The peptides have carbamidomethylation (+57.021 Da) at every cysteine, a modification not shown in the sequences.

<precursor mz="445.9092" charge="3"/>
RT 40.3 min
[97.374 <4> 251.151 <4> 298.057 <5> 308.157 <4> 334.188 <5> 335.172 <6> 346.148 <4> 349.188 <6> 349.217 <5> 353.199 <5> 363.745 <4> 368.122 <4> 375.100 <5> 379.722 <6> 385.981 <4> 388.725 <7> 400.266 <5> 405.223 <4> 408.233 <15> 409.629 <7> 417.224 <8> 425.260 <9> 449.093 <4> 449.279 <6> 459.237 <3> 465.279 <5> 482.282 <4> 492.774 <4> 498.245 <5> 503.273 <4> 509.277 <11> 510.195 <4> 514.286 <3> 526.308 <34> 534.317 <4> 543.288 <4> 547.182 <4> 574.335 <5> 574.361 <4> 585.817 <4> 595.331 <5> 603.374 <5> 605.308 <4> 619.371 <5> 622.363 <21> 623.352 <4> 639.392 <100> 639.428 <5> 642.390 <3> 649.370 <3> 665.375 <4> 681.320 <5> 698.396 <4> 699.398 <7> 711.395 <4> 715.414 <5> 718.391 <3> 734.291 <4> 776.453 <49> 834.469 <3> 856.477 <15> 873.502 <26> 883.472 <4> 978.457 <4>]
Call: FDVTPHLTHLR
ID confidence: 0.98
Mods: none
Mass error: -2.8 ppm
Bonds covered: 5 of 10
Neutral mass: 1334.706 Da
Residues the ladder does not order: F1-T4, H9-R11
Fragment assignments: y3 at 425.260, y4 at 526.308, y5 at 639.392, y6 at 776.453, y6^2+ at 388.725, y7 at 873.502, y3-NH3 at 408.233, y4-NH3 at 509.277, y5-NH3 at 622.363, y6-H2O^2+ at 379.722, y7-NH3 at 856.477, y10-H2O^2+ at 585.817, internal-HL at 251.151, internal-LTHL at 465.279

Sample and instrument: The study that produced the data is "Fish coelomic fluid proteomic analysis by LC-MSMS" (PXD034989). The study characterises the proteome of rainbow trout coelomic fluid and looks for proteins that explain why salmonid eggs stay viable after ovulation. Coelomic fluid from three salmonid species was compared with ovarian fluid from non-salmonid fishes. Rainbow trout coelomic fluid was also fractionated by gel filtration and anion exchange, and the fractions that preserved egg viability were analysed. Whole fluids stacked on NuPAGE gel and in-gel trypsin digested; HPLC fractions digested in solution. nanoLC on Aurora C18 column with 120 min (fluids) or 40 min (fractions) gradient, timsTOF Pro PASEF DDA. The protease here was trypsin. Instrument for these spectra: timsTOF Pro.